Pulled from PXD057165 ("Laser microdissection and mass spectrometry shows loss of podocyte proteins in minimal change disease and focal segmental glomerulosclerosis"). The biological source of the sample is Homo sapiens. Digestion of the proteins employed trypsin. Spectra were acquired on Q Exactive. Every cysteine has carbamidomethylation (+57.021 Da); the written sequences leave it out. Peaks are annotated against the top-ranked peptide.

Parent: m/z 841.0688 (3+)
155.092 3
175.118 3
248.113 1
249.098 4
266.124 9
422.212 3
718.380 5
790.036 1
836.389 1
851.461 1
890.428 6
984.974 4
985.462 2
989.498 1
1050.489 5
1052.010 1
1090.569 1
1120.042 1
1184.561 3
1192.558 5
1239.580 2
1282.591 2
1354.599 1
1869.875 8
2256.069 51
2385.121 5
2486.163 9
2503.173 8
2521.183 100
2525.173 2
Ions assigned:
175.118: y1
248.113: b2-H2O
249.098: b2-NH3
266.124: b2
422.212: b4
718.380: y6
836.389: b16-NH3++
890.428: y8
984.974: y18++
989.498: y9
1050.489: y19++
1120.042: y21-NH3++
1192.558: y22++
1239.580: y11
1282.591: b12
1354.599: y12
1869.875: y17
2256.069: y21
2521.183: p
Putative peptide: HQGVMVGMGQK(+14.02)DSYVGDEAQSKR 70%; alternatively something else 30%